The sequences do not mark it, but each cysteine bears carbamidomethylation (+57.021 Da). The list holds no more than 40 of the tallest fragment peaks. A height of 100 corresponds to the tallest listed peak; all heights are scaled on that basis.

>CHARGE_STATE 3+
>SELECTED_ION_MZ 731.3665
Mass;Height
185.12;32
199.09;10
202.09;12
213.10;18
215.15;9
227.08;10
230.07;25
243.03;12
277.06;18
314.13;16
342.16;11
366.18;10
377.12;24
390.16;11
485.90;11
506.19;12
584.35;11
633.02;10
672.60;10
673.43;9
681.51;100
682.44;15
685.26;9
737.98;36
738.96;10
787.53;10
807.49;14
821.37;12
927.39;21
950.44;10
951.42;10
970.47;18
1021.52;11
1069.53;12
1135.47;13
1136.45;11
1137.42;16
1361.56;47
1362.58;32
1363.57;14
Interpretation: NDFEIVLPENAEK[Label:13C(6)15N(2)]ELEER[Label:13C(6)15N(4)]
P(correct): 99%
Mods: a heavy SILAC label on K13 and a heavy SILAC label on R18
Monoisotopic mass: 2191.0764 Da
Cleavages seen: 14 of 17
Protein: Cell division cycle 5-like protein (CDC5L, Q99459)
Identified fragments:
y1	185.12
a2	202.09
b2-NH3 or y3-H2O++	213.10
b2	230.07
y2	314.13
b3	377.12
b4	506.19
y10++	633.02
y11++	681.51
y5	685.26
y12++	737.98
y13++	787.53
y6	821.37
y7	950.44
y8	1021.52
y9	1135.47
y9 M+1	1136.45
y11	1361.56
y11 M+1	1362.58

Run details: Organism: Homo sapiens. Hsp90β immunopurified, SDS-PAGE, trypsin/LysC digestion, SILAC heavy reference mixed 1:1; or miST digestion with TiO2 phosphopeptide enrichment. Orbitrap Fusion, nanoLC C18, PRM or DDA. Mass spectrometer used: Orbitrap Fusion. Expect fragment mass errors of up to 0.5 m/z.